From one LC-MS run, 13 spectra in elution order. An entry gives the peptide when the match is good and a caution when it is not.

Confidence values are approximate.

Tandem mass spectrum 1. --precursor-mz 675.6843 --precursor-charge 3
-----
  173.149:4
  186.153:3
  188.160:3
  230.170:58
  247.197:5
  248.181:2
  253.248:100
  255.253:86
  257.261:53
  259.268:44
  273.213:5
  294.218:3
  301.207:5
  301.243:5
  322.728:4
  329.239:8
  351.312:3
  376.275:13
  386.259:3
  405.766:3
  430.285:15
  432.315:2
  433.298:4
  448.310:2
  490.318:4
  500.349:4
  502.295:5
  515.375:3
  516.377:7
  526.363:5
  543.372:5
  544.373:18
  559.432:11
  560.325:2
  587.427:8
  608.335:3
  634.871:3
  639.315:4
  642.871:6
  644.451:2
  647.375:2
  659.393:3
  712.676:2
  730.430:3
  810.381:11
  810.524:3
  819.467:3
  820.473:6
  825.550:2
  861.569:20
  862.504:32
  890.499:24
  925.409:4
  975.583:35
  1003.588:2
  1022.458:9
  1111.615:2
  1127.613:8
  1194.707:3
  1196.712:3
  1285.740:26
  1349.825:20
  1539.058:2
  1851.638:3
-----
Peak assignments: 376.275 (y(1) +K[+229.1629]); 490.318 (y(2) +N); 639.315 (y(3) +C[+45.9877]); 810.381 (y(5) +GN); 925.409 (y(6) +D); 1022.458 (y(7) +P); 587.427 (b(1) +[+229.1629]-K[+229.1629]); 294.218 (b(1) 2+); 644.451 (b(2) +G); 322.728 (b(2) 2+); 890.499 (b(4) +PC[+45.9877]); 1003.588 (b(5) +I); 502.295 (b(5) 2+); 608.335 (b(7) 2+ +PD); 559.432 (a(1)); 862.504 (a(4)); 975.583 (a(5)); 230.170 (cleaved tag)
Rank 1: [+229.1629]-K[+229.1629]GPC[+45.9877]IPDGNC[+45.9877]NK[+229.1629]
Assignment confidence: 90%
Measured neutral mass: 2024.031 Da

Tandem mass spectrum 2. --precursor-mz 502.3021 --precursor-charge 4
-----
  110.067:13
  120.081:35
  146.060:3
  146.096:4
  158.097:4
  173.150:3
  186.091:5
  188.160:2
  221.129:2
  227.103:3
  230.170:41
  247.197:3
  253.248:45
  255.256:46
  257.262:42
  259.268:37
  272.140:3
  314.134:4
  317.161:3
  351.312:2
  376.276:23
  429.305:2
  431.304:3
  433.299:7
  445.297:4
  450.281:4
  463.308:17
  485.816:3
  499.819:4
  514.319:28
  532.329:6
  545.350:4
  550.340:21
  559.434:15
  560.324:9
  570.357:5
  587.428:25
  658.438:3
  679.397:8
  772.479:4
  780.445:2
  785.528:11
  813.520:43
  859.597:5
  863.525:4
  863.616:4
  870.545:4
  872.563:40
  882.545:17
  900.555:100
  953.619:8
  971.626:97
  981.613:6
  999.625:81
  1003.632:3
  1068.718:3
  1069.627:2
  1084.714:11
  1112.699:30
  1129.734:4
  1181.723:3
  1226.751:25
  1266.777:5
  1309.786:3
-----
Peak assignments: 376.276 (y(1) +K[+229.1629]); 463.308 (y(2) +S); 532.329 (y(3) +S[-18.0106]); 679.397 (y(4) +F); 780.445 (y(5) +T); 587.428 (b(1) +[+229.1629]-K[+229.1629]); 813.520 (b(3) +PE); 900.555 (b(4) +S); 999.625 (b(5) +V); 1112.699 (b(6) +L); 1226.751 (b(7) +N); 445.297 (y(2)-H2O); 514.319 (y(3)-H2O); 882.545 (b(4)-H2O); 981.613 (b(5)-H2O); 1309.786 (b(8)-H2O); 559.434 (a(1)); 785.528 (a(3)); 872.563 (a(4)); 971.626 (a(5)); 1084.714 (a(6)); 227.103 (PE internal); 314.134 (PES internal); 120.081 (immonium F); 230.170 (cleaved tag)
Rank 1: [+229.1629]-K[+229.1629]PESVLNTFS[-18.0106]SK[+229.1629]
Assignment confidence: 40%
Also possible: [+229.1629]-K[+229.1629]PESVLNT[-18.0106]FSSK[+229.1629] - 40%
Measured neutral mass: 2005.179 Da

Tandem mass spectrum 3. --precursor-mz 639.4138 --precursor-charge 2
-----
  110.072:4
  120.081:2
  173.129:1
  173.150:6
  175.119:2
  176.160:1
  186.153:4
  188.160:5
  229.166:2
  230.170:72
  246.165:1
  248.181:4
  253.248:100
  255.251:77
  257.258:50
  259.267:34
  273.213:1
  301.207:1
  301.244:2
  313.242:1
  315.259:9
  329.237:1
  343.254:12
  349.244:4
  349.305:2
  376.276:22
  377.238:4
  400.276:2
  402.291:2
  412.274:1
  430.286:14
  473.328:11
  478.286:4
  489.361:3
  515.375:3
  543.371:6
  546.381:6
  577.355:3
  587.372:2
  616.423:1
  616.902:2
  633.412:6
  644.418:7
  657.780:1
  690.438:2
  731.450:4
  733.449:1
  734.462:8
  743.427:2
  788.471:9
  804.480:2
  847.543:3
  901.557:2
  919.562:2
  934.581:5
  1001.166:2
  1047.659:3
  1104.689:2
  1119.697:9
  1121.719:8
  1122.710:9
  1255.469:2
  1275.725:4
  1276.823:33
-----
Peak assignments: 376.276 (y(1) +K[+229.1629]); 489.361 (y(2) +I); 546.381 (y(3) +G); 633.412 (y(4) +S); 734.462 (y(5) +T); 847.543 (y(6) +L); 934.581 (y(7) +S); 343.254 (b(1) +[+229.1629]-L); 430.286 (b(2) +S); 543.371 (b(3) +L); 644.418 (b(4) +T); 731.450 (b(5) +S); 788.471 (b(6) +G); 901.557 (b(7) +I); 412.274 (b(2)-H2O); 315.259 (a(1)); 402.291 (a(2)); 515.375 (a(3)); 616.423 (a(4)); 1276.823 (p); 230.170 (cleaved tag)
Rank 1: [+229.1629]-LSLTSGIK[+229.1629] with an M+1 precursor
Assignment confidence: 99%
Elemental formula: C52[13C]8H107N11[15N]2O16 | Share of listed intensity explained: 37% | Backbone bonds with an ion: 7 of 7 | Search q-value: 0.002 | Measured neutral mass: 1276.813 Da (M+1 peak) | Residues the ladder does not order: none

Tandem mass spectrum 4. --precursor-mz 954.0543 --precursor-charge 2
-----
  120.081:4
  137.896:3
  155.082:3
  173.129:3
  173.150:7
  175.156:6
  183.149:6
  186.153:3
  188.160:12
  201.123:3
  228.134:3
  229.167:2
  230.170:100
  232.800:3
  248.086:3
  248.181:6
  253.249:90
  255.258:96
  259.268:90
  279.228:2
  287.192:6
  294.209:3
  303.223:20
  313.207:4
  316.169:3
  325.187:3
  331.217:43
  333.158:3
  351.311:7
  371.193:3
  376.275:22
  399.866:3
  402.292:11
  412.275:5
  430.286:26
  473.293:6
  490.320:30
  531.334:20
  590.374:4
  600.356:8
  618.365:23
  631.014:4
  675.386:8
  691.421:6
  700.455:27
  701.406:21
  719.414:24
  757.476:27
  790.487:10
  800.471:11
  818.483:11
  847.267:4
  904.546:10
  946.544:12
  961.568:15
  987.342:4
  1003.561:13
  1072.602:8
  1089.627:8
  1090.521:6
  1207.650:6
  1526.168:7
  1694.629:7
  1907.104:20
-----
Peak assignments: 376.275 (y(1) +K[+229.1629]); 490.320 (y(2) +N); 700.455 (y(4) +PI); 757.476 (y(5) +G); 904.546 (y(6) +F); 961.568 (y(7) +G); 1089.627 (y(8) +Q); 331.217 (b(1) +[+229.1629]-T); 430.286 (b(2) +V); 531.334 (b(3) +T); 618.365 (b(4) +S); 719.414 (b(5) +T); 818.483 (b(6) +V); 946.544 (b(7) +Q); 1003.561 (b(8) +G); 1207.650 (b(10) +FG); 473.293 (y(2)-NH3); 1072.602 (y(8)-NH3); 412.275 (b(2)-H2O); 600.356 (b(4)-H2O); 701.406 (b(5)-H2O); 800.471 (b(6)-H2O); 303.223 (a(1)); 402.292 (a(2)); 590.374 (a(4)); 691.421 (a(5)); 790.487 (a(6)); 1907.104 (p); 155.082 (GP internal); 173.129 (VT-CO internal); 201.123 (VT internal); 228.134 (VQ internal); 325.187 (PIN internal); 333.158 (QGF internal); 120.081 (immonium F); 230.170 (cleaved tag)
Rank 1: [+229.1629]-TVTSTVQGFGPINK[+229.1629]
Assignment confidence: 99%
Elemental formula: C80[13C]8H145N19[15N]2O25 | Precursor mass error: +0.6 ppm | Share of listed intensity explained: 59% | Backbone bonds with an ion: 12 of 13 | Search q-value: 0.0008 | Measured neutral mass: 1906.094 Da | Residues the ladder does not order: P11-I12

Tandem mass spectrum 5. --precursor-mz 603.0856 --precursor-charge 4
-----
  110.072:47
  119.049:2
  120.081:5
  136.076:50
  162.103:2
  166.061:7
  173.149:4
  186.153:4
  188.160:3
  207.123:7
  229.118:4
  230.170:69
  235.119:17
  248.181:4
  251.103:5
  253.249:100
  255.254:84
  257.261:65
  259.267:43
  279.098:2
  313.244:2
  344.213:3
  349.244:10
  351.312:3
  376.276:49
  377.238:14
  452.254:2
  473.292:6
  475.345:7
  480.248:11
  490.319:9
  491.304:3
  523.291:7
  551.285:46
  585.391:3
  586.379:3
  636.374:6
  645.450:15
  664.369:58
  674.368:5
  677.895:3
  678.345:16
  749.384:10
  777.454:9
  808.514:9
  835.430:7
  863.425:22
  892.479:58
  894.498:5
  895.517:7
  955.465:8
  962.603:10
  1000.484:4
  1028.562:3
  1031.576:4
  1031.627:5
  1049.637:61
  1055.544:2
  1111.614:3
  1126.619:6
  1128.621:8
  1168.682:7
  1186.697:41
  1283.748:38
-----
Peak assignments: 376.276 (y(1) +K[+229.1629]); 491.304 (y(2) +D); 962.603 (y(4) +NK[+229.1629]); 1049.637 (y(5) +S); 1186.697 (y(6) +H); 1283.748 (y(7) +P); 677.895 (y(8) 2+ +A); 377.238 (b(1) +[+229.1629]-F); 480.248 (b(2) +C); 551.285 (b(3) +A); 664.369 (b(4) +L); 777.454 (b(5) +I); 892.479 (b(6) +D); 1055.544 (b(7) +Y); 473.292 (y(2)-H2O); 1031.627 (y(5)-H2O); 1168.682 (y(6)-H2O); 349.244 (a(1)); 452.254 (a(2)); 523.291 (a(3)); 636.374 (a(4)); 207.123 (PH-CO internal); 229.118 (ID internal); 235.119 (PH internal); 251.103 (DY-CO internal); 279.098 (DY internal); 674.368 (SNK[+229.1629]D internal); 110.072 (immonium H); 120.081 (immonium F); 136.076 (immonium Y); 230.170 (cleaved tag)
Rank 1: [+229.1629]-FCALIDYAPHSNK[+229.1629]DK[+229.1629]
Assignment confidence: 90%
Measured neutral mass: 2408.313 Da

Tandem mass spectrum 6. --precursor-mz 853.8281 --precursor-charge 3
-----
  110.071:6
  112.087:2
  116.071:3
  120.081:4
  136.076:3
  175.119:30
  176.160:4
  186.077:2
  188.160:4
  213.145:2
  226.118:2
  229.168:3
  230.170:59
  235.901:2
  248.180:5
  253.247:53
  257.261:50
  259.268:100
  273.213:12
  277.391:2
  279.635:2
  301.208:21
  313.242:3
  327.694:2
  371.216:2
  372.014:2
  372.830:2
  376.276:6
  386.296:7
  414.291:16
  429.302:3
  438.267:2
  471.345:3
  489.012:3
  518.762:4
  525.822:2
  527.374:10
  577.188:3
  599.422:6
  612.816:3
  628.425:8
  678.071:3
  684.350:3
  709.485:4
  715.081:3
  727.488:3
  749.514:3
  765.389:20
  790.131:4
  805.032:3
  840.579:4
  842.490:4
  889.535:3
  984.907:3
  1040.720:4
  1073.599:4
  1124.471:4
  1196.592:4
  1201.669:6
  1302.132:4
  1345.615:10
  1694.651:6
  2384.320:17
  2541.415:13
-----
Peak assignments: 175.119 (y(1) +R); 765.389 (y(6)); 518.762 (y(8) 2+ +RD); 1073.599 (y(16) 2+); 301.208 (b(1) +[+229.1629]-A); 414.291 (b(2) +I); 527.374 (b(3) +L); 628.425 (b(4) +T); 727.488 (b(5) +V); 840.579 (b(6) +L); 599.422 (b(7) 2+ +K[+229.1629]); 1345.615 (y(11)-NH3); 709.485 (b(5)-H2O); 889.535 (b(12)-NH3 2+); 273.213 (a(1)); 386.296 (a(2)); 112.087 (immonium R-NH3); 120.081 (immonium F); 230.170 (cleaved tag)
Rank 1: [+229.1629]-AILTVLK[+229.1629]PNDRDSFNLER
Assignment confidence: 90%
Elemental formula: C108[13C]8H193N29[15N]2O33 | Precursor mass error: +1.5 ppm | Share of listed intensity explained: 39% | Backbone bonds with an ion: 10 of 17 | Measured neutral mass: 2558.462 Da | Residues the ladder does not order: P8-D10, R11-D12, S13-E17

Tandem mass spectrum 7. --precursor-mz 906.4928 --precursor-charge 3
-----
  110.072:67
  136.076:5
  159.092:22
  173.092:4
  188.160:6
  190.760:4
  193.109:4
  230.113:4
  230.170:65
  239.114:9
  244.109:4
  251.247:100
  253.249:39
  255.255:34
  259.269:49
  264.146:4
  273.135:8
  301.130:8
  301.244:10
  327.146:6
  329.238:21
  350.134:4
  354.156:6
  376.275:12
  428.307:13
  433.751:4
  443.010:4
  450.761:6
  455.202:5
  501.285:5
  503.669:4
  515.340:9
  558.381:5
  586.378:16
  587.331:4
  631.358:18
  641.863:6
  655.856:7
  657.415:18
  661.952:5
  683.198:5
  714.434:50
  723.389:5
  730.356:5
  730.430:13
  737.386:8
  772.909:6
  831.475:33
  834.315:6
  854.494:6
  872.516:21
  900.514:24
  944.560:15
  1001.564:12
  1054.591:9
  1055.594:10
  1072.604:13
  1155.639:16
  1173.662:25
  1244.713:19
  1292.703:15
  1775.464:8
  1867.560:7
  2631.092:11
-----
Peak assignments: 376.275 (y(1) +K[+229.1629]); 631.358 (y(4) +D[-18.0106]GT); 730.430 (y(5) +V); 831.475 (y(6) +T); 944.560 (y(7) +L); 587.331 (y(9) 2+ +TQ); 1244.713 (y(10) +A); 329.238 (b(1) +[+229.1629]-V); 428.307 (b(2) +V); 515.340 (b(3) +S); 586.378 (b(4) +A); 657.415 (b(5) +A); 714.434 (b(6) +G); 900.514 (b(7) +W); 1001.564 (b(8) +T); 1072.604 (b(9) +A); 1173.662 (b(10) +T); 655.856 (b(11) 2+ +H); 737.386 (b(12) 2+ +Y); 772.909 (b(13) 2+ +A); 1055.594 (y(8)-NH3); 1054.591 (b(9)-H2O); 1155.639 (b(10)-H2O); 1292.703 (b(11)-H2O); 301.244 (a(1)); 558.381 (a(4)); 872.516 (a(7)); 173.092 (TA internal); 230.113 (TQ internal); 239.114 (TH internal); 244.109 (GW internal); 273.135 (HY-CO internal); 301.130 (HY internal); 110.072 (immonium H); 136.076 (immonium Y); 159.092 (immonium W); 230.170 (cleaved tag)
Rank 1: [+229.1629]-VVSAAGWTATHYATQLTVD[-18.0106]GTK[+229.1629]
Assignment confidence: 45%
Also possible: [+229.1629]-VVSAAGWTATHYATQLTVDGT[-18.0106]K[+229.1629] - 45%
Measured neutral mass: 2716.457 Da

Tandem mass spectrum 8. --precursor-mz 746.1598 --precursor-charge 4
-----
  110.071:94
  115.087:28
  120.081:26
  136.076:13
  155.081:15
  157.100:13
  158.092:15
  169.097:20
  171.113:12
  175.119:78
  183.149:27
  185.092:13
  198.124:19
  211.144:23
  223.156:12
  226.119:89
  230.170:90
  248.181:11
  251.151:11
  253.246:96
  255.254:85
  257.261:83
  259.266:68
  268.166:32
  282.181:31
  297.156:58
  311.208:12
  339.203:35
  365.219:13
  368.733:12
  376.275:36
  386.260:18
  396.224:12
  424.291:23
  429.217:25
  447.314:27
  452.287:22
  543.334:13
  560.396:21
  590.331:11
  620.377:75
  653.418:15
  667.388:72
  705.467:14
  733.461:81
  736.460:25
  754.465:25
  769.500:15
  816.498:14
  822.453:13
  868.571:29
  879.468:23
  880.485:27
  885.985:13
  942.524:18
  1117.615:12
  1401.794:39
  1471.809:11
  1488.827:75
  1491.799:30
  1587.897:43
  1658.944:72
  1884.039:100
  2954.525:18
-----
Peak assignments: 175.119 (y(1) +R); 667.388 (y(5)); 879.468 (y(7) +PD); 1401.794 (y(12)); 1488.827 (y(13) +S); 1587.897 (y(14) +V); 1658.944 (y(15) +A); 1884.039 (y(17) +PQ); 942.524 (y(17) 2+); 211.144 (b(2) +LP); 452.287 (b(5) +LGA); 620.377 (b(7) +PA); 733.461 (b(8) +L); 158.092 (y(1)-NH3); 1117.615 (y(9)-NH3); 1471.809 (y(13)-NH3); 183.149 (a(2)); 424.291 (a(5)); 705.467 (a(8)); 155.081 (PG internal); 169.097 (AP internal); 171.113 (LG internal); 185.092 (SP internal); 198.124 (PQ-CO internal); 223.156 (LH-CO internal); 226.119 (PQ internal); 251.151 (LH internal); 268.166 (PLG internal); 282.181 (PAL internal); 297.156 (PQA internal); 339.203 (PLGA internal); 396.224 (PQAV internal); 110.071 (immonium H)
Rank 1: LPLGAPALMM[+15.9949]SPQAVSPGLVRPDLLHER
Assignment confidence: 45%
Also possible: LPLGAPALM[+15.9949]MSPQAVSPGLVRPDLLHER - 40%
Measured neutral mass: 2980.610 Da

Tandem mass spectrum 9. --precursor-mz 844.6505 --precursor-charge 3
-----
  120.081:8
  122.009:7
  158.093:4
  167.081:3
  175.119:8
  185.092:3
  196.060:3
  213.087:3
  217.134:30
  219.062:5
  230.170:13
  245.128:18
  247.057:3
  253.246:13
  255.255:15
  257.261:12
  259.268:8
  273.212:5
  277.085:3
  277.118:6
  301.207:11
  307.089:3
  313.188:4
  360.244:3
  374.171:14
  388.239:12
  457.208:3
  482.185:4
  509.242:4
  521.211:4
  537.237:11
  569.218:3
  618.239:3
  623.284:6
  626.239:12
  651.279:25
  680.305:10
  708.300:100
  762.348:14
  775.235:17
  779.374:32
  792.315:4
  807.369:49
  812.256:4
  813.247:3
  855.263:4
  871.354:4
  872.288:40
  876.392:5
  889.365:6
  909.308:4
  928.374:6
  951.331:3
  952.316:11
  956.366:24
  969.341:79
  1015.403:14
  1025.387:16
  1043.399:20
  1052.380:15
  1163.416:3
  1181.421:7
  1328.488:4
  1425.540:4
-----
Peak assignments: 175.119 (y(1) +R); 482.185 (y(4) +SAC[+45.9877]); 569.218 (y(5) +S); 626.239 (y(6) +G); 775.235 (y(7) +C[+45.9877]); 872.288 (y(8) +P); 969.341 (y(9) +P); 301.207 (b(1) +[+229.1629]-A); 388.239 (b(2) +S); 537.237 (b(3) +C[+45.9877]); 651.279 (b(4) +N); 708.300 (b(5) +G); 807.369 (b(6) +V); 956.366 (b(7) +C[+45.9877]); 1043.399 (b(8) +S); 158.093 (y(1)-NH3); 307.089 (y(2)-NH3); 855.263 (y(8)-NH3); 951.331 (y(9)-H2O); 952.316 (y(9)-NH3); 1052.380 (y(10)-CH4SO); 1181.421 (y(11)-CH4SO); 1328.488 (y(12)-CH4SO); 1425.540 (y(13)-CH4SO); 1025.387 (b(8)-H2O); 273.212 (a(1)); 360.244 (a(2)); 509.242 (a(3)); 623.284 (a(4)); 680.305 (a(5)); 779.374 (a(6)); 928.374 (a(7)); 1015.403 (a(8)); 167.081 (SP-H2O internal); 185.092 (SP internal); 217.134 (PF-CO internal); 219.062 (PC[+45.9877]-CO internal); 245.128 (PF internal); 247.057 (PC[+45.9877] internal); 277.085 (EM[+15.9949] internal); 277.118 (FE internal); 374.171 (PFE internal); 120.081 (immonium F); 230.170 (cleaved tag)
Rank 1: [+229.1629]-ASC[+45.9877]NGVC[+45.9877]SPFEM[+15.9949]PPC[+45.9877]GSSAC[+45.9877]R
Assignment confidence: 75%
Also possible: [+229.1629]-ASC[+45.9877]NGVC[+45.9877]SP[+15.9949]FEMPPC[+45.9877]GSSAC[+45.9877]R - 15%
Measured neutral mass: 2530.930 Da

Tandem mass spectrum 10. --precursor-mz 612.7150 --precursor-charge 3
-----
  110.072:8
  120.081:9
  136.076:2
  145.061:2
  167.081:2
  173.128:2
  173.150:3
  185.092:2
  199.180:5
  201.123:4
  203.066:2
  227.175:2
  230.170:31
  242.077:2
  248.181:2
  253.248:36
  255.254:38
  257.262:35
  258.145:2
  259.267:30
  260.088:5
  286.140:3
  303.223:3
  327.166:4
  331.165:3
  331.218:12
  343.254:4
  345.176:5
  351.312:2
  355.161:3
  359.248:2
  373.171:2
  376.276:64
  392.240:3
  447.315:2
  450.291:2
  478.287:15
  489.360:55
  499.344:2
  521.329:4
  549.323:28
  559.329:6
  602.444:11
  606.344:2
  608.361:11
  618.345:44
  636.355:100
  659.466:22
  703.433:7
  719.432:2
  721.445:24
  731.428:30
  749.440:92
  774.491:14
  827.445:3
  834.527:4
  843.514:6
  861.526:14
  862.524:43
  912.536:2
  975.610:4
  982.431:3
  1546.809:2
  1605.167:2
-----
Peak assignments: 376.276 (y(1) +K[+229.1629]); 489.360 (y(2) +I); 602.444 (y(3) +L); 659.466 (y(4) +G); 774.491 (y(5) +N[+0.9840]); 861.526 (y(6) +S); 331.218 (b(1) +[+229.1629]-T); 478.287 (b(2) +F); 549.323 (b(3) +A); 636.355 (b(4) +S); 749.440 (b(5) +L); 862.524 (b(6) +I); 975.610 (b(7) +L); 359.248 (y(1)-NH3); 843.514 (y(6)-H2O); 618.345 (b(4)-H2O); 731.428 (b(5)-H2O); 303.223 (a(1)); 450.291 (a(2)); 521.329 (a(3)); 608.361 (a(4)); 721.445 (a(5)); 834.527 (a(6)); 173.128 (SL-CO internal); 199.180 (LI-CO internal); 201.123 (SL internal); 203.066 (SN[+0.9840] internal); 227.175 (LI internal); 242.077 (SN[+0.9840]G-H2O internal); 260.088 (SN[+0.9840]G internal); 286.140 (N[+0.9840]GL internal); 373.171 (LSN[+0.9840]G internal); 120.081 (immonium F); 230.170 (cleaved tag)
Rank 1: [+229.1629]-TFASLILSN[+0.9840]GLIK[+229.1629]
Assignment confidence: 90%
Elemental formula: C80[13C]8H148N16[15N]2O23 | Precursor mass error: +3.1 ppm | Share of listed intensity explained: 75% | Backbone bonds with an ion: 12 of 12 | Measured neutral mass: 1835.123 Da | Residues the ladder does not order: none

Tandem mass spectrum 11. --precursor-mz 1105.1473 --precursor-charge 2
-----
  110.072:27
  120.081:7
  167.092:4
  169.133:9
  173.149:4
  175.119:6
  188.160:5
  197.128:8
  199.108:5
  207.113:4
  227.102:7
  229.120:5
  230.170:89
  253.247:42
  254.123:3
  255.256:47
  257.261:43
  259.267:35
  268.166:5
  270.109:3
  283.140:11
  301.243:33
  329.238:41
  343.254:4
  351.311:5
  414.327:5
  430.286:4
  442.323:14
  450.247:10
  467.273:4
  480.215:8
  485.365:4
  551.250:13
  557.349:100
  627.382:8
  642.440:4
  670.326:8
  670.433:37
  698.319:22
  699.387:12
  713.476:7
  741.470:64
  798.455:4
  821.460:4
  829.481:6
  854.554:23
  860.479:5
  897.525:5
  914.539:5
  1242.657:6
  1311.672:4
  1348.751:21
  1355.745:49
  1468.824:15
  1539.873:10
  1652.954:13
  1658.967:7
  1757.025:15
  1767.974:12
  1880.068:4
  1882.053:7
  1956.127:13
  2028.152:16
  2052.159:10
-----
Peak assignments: 1355.745 (y(12)); 1468.824 (y(13) +I); 1539.873 (y(14) +A); 1652.954 (y(15) +L); 1767.974 (y(16) +D); 329.238 (b(1) +[+229.1629]-V); 442.323 (b(2) +L); 557.349 (b(3) +D); 670.433 (b(4) +L); 741.470 (b(5) +A); 854.554 (b(6) +I); 301.243 (a(1)); 414.327 (a(2)); 642.440 (a(4)); 713.476 (a(5)); 169.133 (PV-CO internal); 197.128 (PV internal); 229.120 (LD internal); 283.140 (PGQ internal); 467.273 (PVNR internal); 120.081 (immonium F); 230.170 (cleaved tag)
Rank 1: [+229.1629]-VLDLAIPVNRPGQLQSFL
Assignment confidence: 45%
Also possible: [+229.1629]-VLDLAIPVNRPGQIQSFL - 45%
Measured neutral mass: 2208.280 Da

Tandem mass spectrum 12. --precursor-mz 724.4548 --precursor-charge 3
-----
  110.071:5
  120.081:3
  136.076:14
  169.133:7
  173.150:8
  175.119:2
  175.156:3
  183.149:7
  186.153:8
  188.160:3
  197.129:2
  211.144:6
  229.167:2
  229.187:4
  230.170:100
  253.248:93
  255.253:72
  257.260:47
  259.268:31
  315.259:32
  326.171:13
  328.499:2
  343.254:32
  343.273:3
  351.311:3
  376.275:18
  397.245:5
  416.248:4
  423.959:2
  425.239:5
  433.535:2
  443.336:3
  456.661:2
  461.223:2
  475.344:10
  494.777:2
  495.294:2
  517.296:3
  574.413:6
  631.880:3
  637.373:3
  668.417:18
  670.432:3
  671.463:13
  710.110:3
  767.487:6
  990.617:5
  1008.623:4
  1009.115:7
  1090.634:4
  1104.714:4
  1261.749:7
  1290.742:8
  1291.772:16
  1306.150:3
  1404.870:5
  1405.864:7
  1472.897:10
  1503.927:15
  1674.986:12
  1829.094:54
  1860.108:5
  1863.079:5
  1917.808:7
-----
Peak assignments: no ion series assigned
Rank 1: no reliable match
Measured neutral mass: 2170.343 Da

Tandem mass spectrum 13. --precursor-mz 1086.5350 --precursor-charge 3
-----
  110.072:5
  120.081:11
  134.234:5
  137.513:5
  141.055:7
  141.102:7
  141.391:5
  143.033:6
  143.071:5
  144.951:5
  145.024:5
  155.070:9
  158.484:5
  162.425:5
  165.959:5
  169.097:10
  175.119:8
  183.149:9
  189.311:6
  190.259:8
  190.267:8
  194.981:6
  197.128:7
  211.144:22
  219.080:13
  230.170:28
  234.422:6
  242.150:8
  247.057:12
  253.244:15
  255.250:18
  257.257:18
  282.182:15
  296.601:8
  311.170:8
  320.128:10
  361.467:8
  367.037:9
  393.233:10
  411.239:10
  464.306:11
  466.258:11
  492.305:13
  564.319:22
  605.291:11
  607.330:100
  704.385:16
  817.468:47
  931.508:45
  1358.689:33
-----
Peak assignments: 175.119 (y(1) +R); 605.291 (y(5)); 1358.689 (y(12)); 393.233 (b(1) +[+229.1629]-Y); 492.305 (b(2) +V); 607.330 (b(3) +D); 704.385 (b(4) +P); 817.468 (b(5) +L); 931.508 (b(6) +N); 464.306 (a(2)); 141.102 (PA-CO internal); 169.097 (PA internal); 183.149 (PL-CO internal); 211.144 (PL internal); 219.080 (AM[+15.9949] internal); 247.057 (C[+45.9877]P internal); 282.182 (PLA internal); 320.128 (TAM[+15.9949] internal); 120.081 (immonium F); 230.170 (cleaved tag)
Rank 1: [+229.1629]-YVDPLNITAM[+15.9949]AC[+45.9877]PAFPLC[+45.9877]PLAITEAER with an M+1 precursor
Assignment confidence: 80%
Also possible: [+229.1629]-YVDPLNITAMAC[+45.9877]P[+15.9949]AFPLC[+45.9877]PLAITEAER with an M+1 precursor - 10%
Measured neutral mass: 3256.583 Da (M+1 peak)

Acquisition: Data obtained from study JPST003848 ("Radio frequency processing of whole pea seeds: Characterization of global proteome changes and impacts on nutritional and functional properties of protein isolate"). Organism of origin: Lathyrus oleraceus subsp. oleraceus. Recorded for this sample: material: seed protein isolate. Protein cleavage by trypsin. The spectra were recorded on Q Exactive.